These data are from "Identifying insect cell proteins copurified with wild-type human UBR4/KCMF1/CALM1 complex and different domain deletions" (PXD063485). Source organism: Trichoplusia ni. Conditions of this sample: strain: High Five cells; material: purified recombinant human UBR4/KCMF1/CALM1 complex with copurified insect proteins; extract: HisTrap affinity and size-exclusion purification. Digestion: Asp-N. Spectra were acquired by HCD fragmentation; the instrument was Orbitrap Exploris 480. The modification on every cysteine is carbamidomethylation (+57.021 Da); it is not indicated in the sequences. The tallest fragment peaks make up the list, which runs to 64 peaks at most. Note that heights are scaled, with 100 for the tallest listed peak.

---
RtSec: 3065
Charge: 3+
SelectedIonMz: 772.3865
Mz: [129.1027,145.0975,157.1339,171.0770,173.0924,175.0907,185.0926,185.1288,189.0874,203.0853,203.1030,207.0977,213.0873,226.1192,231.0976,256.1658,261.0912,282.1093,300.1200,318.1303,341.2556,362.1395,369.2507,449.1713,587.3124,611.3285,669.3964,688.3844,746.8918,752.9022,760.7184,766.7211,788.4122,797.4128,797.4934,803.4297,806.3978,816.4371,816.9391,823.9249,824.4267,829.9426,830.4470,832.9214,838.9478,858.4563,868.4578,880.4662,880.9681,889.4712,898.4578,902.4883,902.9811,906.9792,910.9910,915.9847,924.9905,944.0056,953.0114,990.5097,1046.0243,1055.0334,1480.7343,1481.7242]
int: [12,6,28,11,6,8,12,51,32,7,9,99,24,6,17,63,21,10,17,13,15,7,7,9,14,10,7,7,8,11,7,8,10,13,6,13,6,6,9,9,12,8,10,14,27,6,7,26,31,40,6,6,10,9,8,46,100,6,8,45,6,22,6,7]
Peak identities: 207.0977 [y2], 185.1288 [b2], 256.1658 [b3], 369.2507 [b4], 669.3964 [b7], 797.4934 [b8], 688.3844 [b13²⁺], 752.9022 [b14²⁺], 803.4297 [b15²⁺], 838.9478 [b16²⁺], 889.4712 [b17²⁺], 924.9905 [b18²⁺], 990.5097 [b19²⁺], 1055.0334 [b20²⁺], 189.0874 [y2-H2O], 318.1303 [y3-H2O], 449.1713 [y4-H2O], 829.9426 [b16-H2O²⁺], 880.4662 [b17-H2O²⁺], 915.9847 [b18-H2O²⁺], 1046.0243 [b20-H2O²⁺], 157.1339 [a2], 341.2556 [a4], 145.0975 [internal TA-CO], 173.0924 [internal TA], 175.0907 [internal AM-CO], 203.0853 [internal AM], 203.1030 [internal TE-CO], 213.0873 [internal TE-H2O], 231.0976 [internal TE], 261.0912 [internal ME], 362.1395 [internal MET], 830.4470 [b16-H2O²⁺ 13C], 880.9681 [b17-H2O²⁺ 13C]
Possible peptides:
- LAALGKDKGKYTEETATAMETS, probability 99%
Molecular formula: C98H163N25O37S; Monoisotopic mass: 2314.1362 Da; Mass error: +0.6 ppm; Matched intensity: 75%; Protein match: 60S ribosomal protein L26 (LOC113505833, A0A7E5WUF4); Location: 127-148; Termini: one end was not made by the enzyme